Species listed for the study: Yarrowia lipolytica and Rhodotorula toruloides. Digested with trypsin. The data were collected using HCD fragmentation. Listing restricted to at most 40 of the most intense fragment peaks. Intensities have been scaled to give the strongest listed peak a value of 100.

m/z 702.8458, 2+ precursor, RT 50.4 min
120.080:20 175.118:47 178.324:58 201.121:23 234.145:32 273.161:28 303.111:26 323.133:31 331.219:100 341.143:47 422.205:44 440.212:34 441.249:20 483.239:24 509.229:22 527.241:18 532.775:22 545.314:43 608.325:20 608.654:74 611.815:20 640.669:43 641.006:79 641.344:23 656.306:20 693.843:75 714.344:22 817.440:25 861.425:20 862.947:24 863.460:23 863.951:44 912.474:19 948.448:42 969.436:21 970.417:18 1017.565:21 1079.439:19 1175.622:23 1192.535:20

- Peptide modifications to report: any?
  Yep: cyclisation to pyroglutamate on the N-terminus.

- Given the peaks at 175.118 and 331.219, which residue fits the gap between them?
  The separation is 156.101, consistent with arginine (R) at residue mass 156.101.

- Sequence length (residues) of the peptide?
  The peptide has 13 residues.

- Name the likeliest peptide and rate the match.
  {"(pyro)-QAGTVSFADVDRR": 0.99}

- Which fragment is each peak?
  175.12 → y1
331.22 → y2
545.31 → y4
483.24 → y8^2
532.78 → y9^2
611.82 → y11^2
341.14 → b4
440.21 → b5
527.24 → b6
714.34 → y6-17
861.43 → y7-17
948.45 → y8-17
323.13 → b4-18
422.21 → b5-18
509.23 → b6-18
656.31 → b7-18
693.84 → prec-18^2
201.12 → int(TV)
120.08 → imm(F)

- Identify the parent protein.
  BY PROTMAP: gi|472582085|gb|EMS19787.1| splicing factor, arginine/serine-rich 4 [Rhodosporidium toruloides NP11] gi|647394323|emb|CDR35552.1| RHTO0S01e01860g1_1 [Rhodosporidium toruloides] (FGENESH: predicted gene_10.269, A0A0K3CQT7, Rhodotorula toruloides), residues 144 to 156; the same sequence is also encoded elsewhere (other genes: 2).

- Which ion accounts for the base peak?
  mz=331.219; ion=y2; description=the last 2 residues (RR), charge 1+